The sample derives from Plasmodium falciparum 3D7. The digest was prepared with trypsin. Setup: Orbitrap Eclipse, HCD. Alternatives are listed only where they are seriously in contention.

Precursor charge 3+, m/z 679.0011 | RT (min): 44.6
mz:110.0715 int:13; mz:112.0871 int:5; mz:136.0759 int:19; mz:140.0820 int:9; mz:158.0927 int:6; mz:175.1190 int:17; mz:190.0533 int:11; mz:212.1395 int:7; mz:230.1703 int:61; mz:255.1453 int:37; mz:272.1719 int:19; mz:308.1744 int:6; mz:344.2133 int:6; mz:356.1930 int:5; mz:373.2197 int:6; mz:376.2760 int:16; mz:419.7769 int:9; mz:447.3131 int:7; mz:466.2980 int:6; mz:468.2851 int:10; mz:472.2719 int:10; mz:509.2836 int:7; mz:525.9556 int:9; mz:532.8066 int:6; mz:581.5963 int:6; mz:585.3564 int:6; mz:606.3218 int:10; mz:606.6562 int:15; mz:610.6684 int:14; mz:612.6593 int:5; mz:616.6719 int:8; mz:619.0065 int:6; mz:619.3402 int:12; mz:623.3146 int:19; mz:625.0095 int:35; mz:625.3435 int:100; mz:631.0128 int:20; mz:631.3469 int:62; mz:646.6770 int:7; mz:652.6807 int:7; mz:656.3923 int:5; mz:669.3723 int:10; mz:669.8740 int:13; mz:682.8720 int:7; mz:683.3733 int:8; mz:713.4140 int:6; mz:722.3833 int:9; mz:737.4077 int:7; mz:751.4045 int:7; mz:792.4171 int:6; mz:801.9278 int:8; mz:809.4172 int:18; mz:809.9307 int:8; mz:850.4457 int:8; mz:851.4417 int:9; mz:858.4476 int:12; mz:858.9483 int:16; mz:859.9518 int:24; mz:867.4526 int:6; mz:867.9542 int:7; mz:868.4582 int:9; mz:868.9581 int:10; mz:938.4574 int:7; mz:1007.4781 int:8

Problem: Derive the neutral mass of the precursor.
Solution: Multiplying (m/z − 1.00728) by 3 gives a neutral mass of 2033.981 Da.

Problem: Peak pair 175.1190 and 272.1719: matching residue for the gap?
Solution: Here the gap is 97.0529, a match for proline (P) with its residue mass of 97.0528.

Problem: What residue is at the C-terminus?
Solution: That is arginine (R).

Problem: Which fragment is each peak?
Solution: y1 = 175.1190, y2 = 272.1719, y3 = 373.2197, y5 = 623.3146, y6 = 722.3833, y7 = 809.4172, y8 = 938.4574, b1 = 190.0533, y1-NH3 = 158.0927, y2-NH3 = 255.1453, y3-NH3 = 356.1930, y9-H3PO4 = 1007.4781, y10-H3PO4^2 = 682.8720, b4-CH4SO = 509.2836, imm. R-NH3 = 112.0871, imm. Y = 136.0759, cleaved tag = 230.1703, y10-H3PO4^2 iso1 = 683.3733

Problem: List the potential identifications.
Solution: [Acetyl]-M[Oxidation]INRK[TMT6plex]S[Phospho]ESVSYTPR
Chance of being right: 98%

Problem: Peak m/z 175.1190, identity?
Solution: Ion: y1. m/z: 175.1190. Corresponds to the last residue (R), charge 1+.

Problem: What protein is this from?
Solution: Centrin-3 (PF3D7_1027700.2, A0A143ZXT2), residues 1 to 14 (shared; other genes: 1).

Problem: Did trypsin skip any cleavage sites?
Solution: Uncut after R4 and K5; total 2.